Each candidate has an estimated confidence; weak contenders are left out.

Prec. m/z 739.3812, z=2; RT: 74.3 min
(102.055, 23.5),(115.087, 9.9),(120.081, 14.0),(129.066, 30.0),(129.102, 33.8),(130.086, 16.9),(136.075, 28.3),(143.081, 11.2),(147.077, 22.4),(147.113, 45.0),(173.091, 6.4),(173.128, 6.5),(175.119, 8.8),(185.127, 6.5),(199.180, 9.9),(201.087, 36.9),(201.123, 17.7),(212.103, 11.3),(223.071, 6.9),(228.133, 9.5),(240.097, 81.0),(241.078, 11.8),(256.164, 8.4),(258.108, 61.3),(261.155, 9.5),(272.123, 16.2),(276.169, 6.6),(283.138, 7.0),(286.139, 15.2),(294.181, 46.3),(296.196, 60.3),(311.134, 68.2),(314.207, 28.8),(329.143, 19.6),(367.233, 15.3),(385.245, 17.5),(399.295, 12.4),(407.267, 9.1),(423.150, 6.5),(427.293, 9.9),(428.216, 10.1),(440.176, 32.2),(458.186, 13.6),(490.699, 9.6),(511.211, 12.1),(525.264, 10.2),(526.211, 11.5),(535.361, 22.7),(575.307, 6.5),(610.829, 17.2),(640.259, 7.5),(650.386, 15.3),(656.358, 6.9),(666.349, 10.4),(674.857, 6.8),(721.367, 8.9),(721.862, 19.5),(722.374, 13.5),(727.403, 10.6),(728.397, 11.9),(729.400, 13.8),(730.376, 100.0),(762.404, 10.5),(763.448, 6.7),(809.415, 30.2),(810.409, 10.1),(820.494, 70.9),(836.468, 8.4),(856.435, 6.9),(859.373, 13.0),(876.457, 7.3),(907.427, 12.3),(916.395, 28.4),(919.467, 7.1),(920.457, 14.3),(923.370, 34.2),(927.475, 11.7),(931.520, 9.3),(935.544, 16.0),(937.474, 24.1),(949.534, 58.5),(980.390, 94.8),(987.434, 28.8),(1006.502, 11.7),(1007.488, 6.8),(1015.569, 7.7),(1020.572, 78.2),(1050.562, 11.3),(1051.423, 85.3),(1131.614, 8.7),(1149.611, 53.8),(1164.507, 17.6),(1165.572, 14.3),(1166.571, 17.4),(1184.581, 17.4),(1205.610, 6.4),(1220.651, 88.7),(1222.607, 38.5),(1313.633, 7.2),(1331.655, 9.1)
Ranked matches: {"EQAEAEGLDKIFK": "99%"}
Modified residues: none
Error: +1.2 ppm
Share of listed intensity explained: 53%
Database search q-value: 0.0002
Observed mass: 1476.748 Da
Peak assignments: parent-H2O++ 730.376 | y11 1220.651 | b2-H2O 240.097 | y9 1020.572 | y7 820.494 | b3-H2O 311.134 | b2 258.108 | y8 949.534 | y10 1149.611 | y2 294.181 | y1 147.113 | internal-AE 201.087 | y1-H2O 129.102 | b4-H2O 440.176 | a1 102.055 | y4 535.361 | b3 329.143 | b11 1184.581 | b11-H2O 1166.571 | y11++ 610.829 | y1-NH3 130.086 | internal-AEA 272.123 | y5 650.386 | internal-GLD 286.139 | immonium F 120.081 | b4 458.186 | b5-H2O 511.211 | b2-NH3 241.078 | y12-NH3++ 666.349 | y8-H2O 931.520 | b12 1331.655 | y3 407.267 | y10-H2O 1131.614 | b6-H2O 640.259 | b12-H2O 1313.633 | y12++ 674.857 | y2-H2O 276.169 | y10++ 575.307 | internal-AE-CO 173.091
Further peaks fit a co-eluting peptide: LSLIAGPC(cam)QM(ox)ESR [z=2] - y1 175.119 | b2 201.123 | b3 314.207 | b4 427.293 | y7 923.370 | y8 980.390 | y9 1051.423 | y10 1164.507

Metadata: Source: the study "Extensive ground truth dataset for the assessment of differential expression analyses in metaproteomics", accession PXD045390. Proteolytic enzyme: trypsin. Measured on Orbitrap Exploris 480 (HCD).